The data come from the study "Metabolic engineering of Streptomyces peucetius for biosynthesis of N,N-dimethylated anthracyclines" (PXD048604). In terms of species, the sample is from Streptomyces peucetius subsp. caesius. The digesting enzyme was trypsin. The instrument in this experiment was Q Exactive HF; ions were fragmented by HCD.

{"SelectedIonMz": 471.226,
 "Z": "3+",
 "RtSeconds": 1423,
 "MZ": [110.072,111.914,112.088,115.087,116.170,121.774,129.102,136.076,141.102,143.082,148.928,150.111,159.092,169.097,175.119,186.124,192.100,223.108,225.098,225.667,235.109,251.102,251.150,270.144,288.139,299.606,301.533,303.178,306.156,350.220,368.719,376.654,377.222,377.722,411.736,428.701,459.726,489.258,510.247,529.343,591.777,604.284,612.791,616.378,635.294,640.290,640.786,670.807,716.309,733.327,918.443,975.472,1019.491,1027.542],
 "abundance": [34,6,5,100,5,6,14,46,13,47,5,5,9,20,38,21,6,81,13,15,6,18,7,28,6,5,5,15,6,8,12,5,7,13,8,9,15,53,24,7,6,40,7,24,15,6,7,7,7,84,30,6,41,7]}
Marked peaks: {"175.119": "y1", "303.178": "y2", "489.258": "y3", "604.284": "y4", "733.327": "y5", "918.443": "y6", "459.726": "y6(2+)", "1019.491": "y7", "510.247": "y7(2+)", "591.777": "y8(2+)", "635.294": "y9(2+)", "143.082": "b2", "115.087": "a2", "223.108": "internal-SY-28", "251.102": "internal-SY", "112.088": "immonium R-17", "136.076": "immonium Y", "159.092": "immonium W"}
Best hit: AASYTK(+57.02)EDWQR (90%)
Protein's organism: Streptomyces peucetius
Order taken from the database: none